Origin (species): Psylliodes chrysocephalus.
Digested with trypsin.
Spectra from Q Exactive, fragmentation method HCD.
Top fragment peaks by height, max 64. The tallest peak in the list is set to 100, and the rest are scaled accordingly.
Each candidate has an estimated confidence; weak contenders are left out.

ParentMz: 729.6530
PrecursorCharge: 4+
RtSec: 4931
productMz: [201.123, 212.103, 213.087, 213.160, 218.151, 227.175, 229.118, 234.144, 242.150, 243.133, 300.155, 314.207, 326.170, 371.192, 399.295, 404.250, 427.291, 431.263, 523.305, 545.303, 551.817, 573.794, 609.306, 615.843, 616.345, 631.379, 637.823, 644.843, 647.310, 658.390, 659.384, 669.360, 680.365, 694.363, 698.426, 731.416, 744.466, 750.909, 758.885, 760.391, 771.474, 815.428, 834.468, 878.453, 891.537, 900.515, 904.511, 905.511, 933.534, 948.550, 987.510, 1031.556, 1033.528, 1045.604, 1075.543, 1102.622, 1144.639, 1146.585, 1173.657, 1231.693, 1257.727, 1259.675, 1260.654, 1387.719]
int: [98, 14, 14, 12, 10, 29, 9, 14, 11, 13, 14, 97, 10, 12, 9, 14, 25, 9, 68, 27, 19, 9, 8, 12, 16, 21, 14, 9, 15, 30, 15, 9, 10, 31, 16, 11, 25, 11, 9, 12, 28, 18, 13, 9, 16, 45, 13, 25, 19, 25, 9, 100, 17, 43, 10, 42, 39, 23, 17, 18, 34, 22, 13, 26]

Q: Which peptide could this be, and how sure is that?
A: {"IVDNLPDHEIIAGLEIAGPGFINIGLSK": "99%"}

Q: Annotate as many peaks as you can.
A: y_10^2+ at 523.305, y_10 at 1045.604, y_11 at 1102.622, b_13^2+ at 694.363, b_13 at 1387.719, y_7 at 744.466, y_9 at 948.550, b_10 at 1146.585, b_11 at 1259.675, y_6 at 631.379, y_19-NH3^2+ at 933.534, y_11^2+ at 551.817, b_15^2+ at 815.428, y_12 at 1173.657, y_8 at 891.537, GPG internal at 212.103, y_2 at 234.144, y_4 at 404.250, GLE internal at 300.155, b_2 at 213.160, AGLE internal at 371.192, IAG internal at 242.150, b_14^2+ at 750.909, LPD internal at 326.170, b_10^2+ at 573.794